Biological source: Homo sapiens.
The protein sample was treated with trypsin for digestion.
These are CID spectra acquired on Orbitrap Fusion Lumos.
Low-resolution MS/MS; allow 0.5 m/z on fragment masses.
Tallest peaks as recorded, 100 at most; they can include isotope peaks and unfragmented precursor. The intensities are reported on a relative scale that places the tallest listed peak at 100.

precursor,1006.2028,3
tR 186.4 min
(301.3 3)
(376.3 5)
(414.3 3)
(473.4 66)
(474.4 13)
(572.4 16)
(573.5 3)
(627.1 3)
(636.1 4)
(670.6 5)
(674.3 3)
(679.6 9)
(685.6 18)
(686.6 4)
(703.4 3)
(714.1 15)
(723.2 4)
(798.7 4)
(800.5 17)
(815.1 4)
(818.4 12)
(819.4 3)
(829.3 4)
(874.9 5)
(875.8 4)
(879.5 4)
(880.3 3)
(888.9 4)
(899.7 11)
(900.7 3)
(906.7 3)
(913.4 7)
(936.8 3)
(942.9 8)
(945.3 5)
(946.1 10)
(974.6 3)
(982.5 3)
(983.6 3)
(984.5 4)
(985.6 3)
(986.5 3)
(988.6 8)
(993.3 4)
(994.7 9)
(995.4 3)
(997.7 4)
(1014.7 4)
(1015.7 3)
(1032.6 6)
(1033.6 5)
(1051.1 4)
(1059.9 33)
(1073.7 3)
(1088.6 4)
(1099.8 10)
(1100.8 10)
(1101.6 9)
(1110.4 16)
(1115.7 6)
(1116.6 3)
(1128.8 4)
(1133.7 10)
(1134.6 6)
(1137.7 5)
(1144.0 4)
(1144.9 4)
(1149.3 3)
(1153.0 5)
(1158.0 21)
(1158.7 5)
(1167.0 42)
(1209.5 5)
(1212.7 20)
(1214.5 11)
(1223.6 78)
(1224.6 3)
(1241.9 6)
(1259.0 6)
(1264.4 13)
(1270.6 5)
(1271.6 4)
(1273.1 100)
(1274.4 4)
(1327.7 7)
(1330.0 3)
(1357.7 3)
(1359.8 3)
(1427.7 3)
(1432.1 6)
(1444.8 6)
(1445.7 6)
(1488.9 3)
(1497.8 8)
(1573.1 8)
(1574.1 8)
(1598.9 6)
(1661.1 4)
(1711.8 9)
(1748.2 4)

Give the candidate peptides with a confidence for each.
[TMT6plex]-EESQDTLTHSSPSFNLDTLLVPK[TMT6plex]
Match probability: 0.99

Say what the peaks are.
376.3 y1, 473.4 y2, 474.4 y2 isotope, 572.4 y3, 573.5 y3 isotope, 679.6 b10(2+), 685.6 y4, 686.6 y4 isotope, 703.4 b4, 714.1 b11-18(2+), 798.7 y5, 800.5 b5-18, 818.4 b5, 819.4 b5 isotope, 899.7 y6, 900.7 y6 isotope, 1014.7 y7, 1015.7 y7 isotope, 1032.6 b7, 1033.6 b7 isotope, 1059.9 b17(2+), 1110.4 b18(2+), 1115.7 b8-18, 1133.7 b8, 1134.6 b8 isotope, 1158.0 y19(2+) or b19-18(2+), 1167.0 b19(2+), 1212.7 y20-18(2+), 1214.5 b20-18(2+) or b20-17(2+), 1223.6 b20(2+), 1241.9 y9, 1270.6 b9, 1271.6 b9 isotope, 1273.1 b21(2+), 1357.7 b10, 1427.7 b11-17, 1444.8 b11, 1445.7 b11 isotope, 1573.1 y12, 1574.1 y12 isotope

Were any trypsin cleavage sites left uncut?
None were missed.

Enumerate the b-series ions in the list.
b4, b5, b7, b8, b9, b10, b11, b17, b18, b19, b20 and b21.